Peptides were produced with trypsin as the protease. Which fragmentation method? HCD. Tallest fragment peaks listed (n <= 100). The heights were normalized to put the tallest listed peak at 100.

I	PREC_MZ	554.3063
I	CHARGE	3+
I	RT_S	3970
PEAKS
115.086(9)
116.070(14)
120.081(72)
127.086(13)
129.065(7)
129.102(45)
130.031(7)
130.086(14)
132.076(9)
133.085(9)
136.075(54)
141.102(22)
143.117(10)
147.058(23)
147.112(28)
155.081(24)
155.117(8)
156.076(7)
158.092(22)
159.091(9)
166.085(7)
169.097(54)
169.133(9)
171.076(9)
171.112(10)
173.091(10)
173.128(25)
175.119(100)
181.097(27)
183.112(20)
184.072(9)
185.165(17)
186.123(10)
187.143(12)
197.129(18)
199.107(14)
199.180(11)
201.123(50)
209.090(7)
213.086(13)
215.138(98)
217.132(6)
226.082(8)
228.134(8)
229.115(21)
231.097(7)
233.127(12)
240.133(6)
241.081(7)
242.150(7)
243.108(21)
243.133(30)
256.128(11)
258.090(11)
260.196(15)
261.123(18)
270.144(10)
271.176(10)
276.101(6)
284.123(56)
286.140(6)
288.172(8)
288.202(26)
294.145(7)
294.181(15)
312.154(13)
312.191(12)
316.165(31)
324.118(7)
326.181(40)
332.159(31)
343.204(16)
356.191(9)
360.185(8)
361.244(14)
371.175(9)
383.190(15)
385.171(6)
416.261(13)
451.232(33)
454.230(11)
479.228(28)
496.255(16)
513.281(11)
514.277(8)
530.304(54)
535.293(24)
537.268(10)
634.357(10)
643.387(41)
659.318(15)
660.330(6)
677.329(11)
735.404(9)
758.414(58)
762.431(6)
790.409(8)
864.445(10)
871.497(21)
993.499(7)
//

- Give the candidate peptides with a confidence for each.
  YPAFPTILDINQIR
Assignment confidence: very strong

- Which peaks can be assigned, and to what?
  immonium F at 120.081, immonium Y at 136.075, y(1)-NH3 at 158.092, y(1) at 175.119, a(2) at 233.127, b(2) at 261.123, y(2)-NH3 at 271.176, y(2) at 288.202, int PTI-H2O at 294.181, int PTI at 312.191, int PAF at 316.165, b(3) at 332.159, int INQ at 356.191, y(3) at 416.261, a(4) at 451.232, b(4) at 479.228, y(4)-NH3 at 513.281, y(4) at 530.304, y(5) at 643.387, b(6)-H2O at 659.318, b(6) at 677.329, y(6) at 758.414, b(7) at 790.409, y(7) at 871.497

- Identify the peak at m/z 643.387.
  Ion: y(5). m/z: 643.387. Corresponds to the last 5 residues (INQIR), charge 1+.

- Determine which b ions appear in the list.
  b2, b3, b4, b6 and b7.